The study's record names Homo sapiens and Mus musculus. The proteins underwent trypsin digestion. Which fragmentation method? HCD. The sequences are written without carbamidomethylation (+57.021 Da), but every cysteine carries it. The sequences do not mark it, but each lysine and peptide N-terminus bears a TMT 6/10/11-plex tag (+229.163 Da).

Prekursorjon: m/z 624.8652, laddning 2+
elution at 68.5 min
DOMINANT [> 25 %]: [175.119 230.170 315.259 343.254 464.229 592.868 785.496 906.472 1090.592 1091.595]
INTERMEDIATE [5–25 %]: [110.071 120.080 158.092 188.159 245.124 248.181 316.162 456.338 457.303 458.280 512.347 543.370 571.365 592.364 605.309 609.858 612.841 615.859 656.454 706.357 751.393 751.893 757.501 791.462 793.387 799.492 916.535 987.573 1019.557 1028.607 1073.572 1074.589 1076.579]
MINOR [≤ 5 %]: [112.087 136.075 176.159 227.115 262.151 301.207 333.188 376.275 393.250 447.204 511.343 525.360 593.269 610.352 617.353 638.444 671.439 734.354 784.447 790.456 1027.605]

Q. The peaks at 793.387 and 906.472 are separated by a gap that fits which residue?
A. The spacing of 113.085 matches leucine or isoleucine (L/I), whose residue mass is 113.084.

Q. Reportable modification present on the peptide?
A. Modifications to report: none.

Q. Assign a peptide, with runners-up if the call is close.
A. ILSLEMASR
How sure: 99%
Next best: none found

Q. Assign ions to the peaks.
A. 112.087 [Imm-R-NH3], 158.092 [y1-NH3], 175.119 [y1], 230.170 [tag ion], 245.124 [y2-NH3], 262.151 [y2], 315.259 [a1], 316.162 [y3-NH3], 333.188 [y3], 343.254 [b1], 447.204 [y4-NH3], 456.338 [b2], 464.229 [y4], 525.360 [b3-H2O], 543.370 [b3], 593.269 [y5], 615.859 [parent-H2O(2+)], 638.444 [b4-H2O], 656.454 [b4], 706.357 [y6], 757.501 [a5], 785.496 [b5], 793.387 [y7], 906.472 [y8], 916.535 [b6], 987.573 [b7]

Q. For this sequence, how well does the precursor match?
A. Taking 624.8628 as the calculated m/z, the error equals +3.8 ppm.

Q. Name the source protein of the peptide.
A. Small ribosomal subunit protein uS15m (Mrps15, Q9DC71, Mus musculus), residues 93 to 101.